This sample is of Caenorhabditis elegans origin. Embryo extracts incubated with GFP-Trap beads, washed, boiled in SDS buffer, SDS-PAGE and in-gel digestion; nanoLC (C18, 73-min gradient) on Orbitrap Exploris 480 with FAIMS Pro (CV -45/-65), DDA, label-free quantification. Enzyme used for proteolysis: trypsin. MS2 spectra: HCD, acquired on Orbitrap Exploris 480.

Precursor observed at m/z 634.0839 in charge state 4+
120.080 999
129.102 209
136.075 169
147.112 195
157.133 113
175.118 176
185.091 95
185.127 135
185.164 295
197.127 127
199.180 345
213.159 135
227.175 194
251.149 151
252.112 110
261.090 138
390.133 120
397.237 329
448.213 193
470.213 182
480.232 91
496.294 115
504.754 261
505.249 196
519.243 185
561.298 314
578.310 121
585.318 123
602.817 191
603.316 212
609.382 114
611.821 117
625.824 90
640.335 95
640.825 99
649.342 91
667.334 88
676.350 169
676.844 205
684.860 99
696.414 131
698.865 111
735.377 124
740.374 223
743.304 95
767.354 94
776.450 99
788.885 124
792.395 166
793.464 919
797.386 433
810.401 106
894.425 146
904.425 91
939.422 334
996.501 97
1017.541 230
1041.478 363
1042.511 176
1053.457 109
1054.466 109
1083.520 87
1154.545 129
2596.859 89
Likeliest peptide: RC[Carbamidomethyl]EALHQLLTEQNFPSIAIHR (confident, 99%)
Modifications: carbamidomethylation on C2 | Monoisotopic mass: 2532.3020 Da | Cleavages seen: 13 of 20 | Protein: Spliceosome RNA helicase DDX39B homolog (hel-1, Q18212) | Residues the ladder does not order: R1-H6, A18-H20
Ion assignments: [(120.080, "imm F"), (157.133, "int. AL-CO"), (175.118, "y1"), (185.091, "int. PS"), (185.127, "int. AL"), (199.180, "int. LL-CO"), (227.175, "int. LL"), (251.149, "int. LH"), (397.237, "y7(2+)"), (448.213, "b7(2+)"), (496.294, "y4"), (504.754, "b8(2+)"), (561.298, "b9(2+)"), (602.817, "b10-H2O(2+)"), (603.316, "b10-NH3(2+)"), (609.382, "y5"), (611.821, "b10(2+)"), (667.334, "b11-H2O(2+)"), (676.350, "b11(2+)"), (696.414, "y6"), (740.374, "b12(2+)"), (767.354, "b6"), (776.450, "y7-NH3"), (788.885, "b13-NH3(2+)"), (793.464, "y7"), (797.386, "b13(2+)")]